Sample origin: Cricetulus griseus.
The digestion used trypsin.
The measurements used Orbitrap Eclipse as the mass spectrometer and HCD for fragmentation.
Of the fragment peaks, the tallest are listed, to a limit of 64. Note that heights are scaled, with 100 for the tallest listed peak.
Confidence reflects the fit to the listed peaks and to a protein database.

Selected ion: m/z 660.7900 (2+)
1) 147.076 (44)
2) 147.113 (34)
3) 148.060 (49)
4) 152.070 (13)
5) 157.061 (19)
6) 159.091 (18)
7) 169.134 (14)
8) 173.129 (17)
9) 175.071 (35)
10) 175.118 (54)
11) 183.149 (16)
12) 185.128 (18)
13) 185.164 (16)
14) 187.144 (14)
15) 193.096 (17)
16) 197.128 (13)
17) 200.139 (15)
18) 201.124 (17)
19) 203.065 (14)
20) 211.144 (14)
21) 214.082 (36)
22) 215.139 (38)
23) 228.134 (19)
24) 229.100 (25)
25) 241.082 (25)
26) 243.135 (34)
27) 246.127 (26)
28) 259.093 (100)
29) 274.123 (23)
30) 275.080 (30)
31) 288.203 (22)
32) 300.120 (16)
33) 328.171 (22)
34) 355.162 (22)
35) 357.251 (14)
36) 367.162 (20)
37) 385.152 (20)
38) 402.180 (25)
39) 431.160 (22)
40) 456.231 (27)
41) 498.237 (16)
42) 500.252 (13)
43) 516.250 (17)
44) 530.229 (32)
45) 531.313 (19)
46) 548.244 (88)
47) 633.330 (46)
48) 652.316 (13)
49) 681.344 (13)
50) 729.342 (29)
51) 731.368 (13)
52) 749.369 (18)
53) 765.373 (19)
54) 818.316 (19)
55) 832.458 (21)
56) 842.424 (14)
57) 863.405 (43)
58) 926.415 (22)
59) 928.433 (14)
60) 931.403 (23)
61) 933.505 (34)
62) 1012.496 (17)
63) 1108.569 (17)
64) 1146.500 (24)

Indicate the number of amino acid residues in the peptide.
Number of residues: 11.

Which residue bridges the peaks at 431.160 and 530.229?
It works out to 99.069, which fits valine (V) (residue mass 99.068).

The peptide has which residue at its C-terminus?
It is glutamate (E).

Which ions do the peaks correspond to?
y2-H2O 259.093, y1 148.060, a2 175.071, b5 530.229, b8 931.403, b4 431.160, b7 818.316, b3 300.120, b2 203.065

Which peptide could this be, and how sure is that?
SDPMVQC[+57.0215]IIEE
Certainty: near certain, 99%

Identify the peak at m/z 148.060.
The ion y1 gives the peak at m/z 148.060; it corresponds to the last residue (E), charge 1+.